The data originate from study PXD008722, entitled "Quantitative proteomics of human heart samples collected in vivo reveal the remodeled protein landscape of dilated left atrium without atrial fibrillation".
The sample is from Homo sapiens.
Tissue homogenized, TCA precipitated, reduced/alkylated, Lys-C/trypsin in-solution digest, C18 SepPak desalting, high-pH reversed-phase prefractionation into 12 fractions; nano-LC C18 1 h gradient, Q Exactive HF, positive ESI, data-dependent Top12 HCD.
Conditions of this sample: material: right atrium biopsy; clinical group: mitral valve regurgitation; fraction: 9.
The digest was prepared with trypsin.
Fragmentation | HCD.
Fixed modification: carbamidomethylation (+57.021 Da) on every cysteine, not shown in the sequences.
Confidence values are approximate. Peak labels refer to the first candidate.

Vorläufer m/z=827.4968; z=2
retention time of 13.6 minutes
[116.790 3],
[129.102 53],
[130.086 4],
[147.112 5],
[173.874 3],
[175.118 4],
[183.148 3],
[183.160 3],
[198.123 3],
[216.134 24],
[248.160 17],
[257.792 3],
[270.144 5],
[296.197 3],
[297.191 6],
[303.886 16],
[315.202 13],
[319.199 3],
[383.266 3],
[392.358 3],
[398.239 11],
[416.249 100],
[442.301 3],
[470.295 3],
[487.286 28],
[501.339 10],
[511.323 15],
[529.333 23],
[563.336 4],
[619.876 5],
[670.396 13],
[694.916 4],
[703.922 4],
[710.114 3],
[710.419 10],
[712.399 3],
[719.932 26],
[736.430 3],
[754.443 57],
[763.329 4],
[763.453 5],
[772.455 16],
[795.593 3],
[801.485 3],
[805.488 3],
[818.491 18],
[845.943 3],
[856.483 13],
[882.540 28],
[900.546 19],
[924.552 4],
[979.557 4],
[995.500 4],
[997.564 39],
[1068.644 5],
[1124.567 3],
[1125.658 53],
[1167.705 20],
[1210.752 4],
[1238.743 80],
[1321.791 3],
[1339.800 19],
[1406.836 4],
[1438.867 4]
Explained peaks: 147.11 (y1); 248.16 (y2); 319.20 (y3); 487.29 (y5); 754.44 (y8); 882.54 (y9); 997.56 (y10); 1125.66 (y11); 563.34 (y11(2+)); 1339.80 (y13); 670.40 (y13(2+)); 1438.87 (y14); 719.93 (y14(2+)); 216.13 (b2); 315.20 (b3); 416.25 (b4); 529.33 (b5); 772.46 (b7); 900.55 (b8); 1068.64 (b10); 1167.71 (b11); 1238.74 (b12); 619.88 (b12(2+)); 1406.84 (b14); 703.92 (b14(2+)); 129.10 (y1-H2O); 130.09 (y1-NH3); 736.43 (y8-H2O); 979.56 (y10-H2O); 1321.79 (y13-H2O); 198.12 (b2-H2O); 297.19 (b3-H2O); 398.24 (b4-H2O); 511.32 (b5-H2O); 694.92 (b14-H2O(2+)); 501.34 (a5); 1210.75 (a12); 818.49 (precursor-H2O(2+)); 270.14 (int PAT); 442.30 (int KVTI)
Leading candidate: SKVTIKDKPAVAPATK
Certainty: 99%
Mods: none; Calculated monoisotopic mass: 1652.9825 Da; Precursor error: -2.1 ppm; Matched intensity: 88%; Cleavages seen: 13 of 15; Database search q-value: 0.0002; Residues whose order the peaks leave open: S1-K2, P9-A10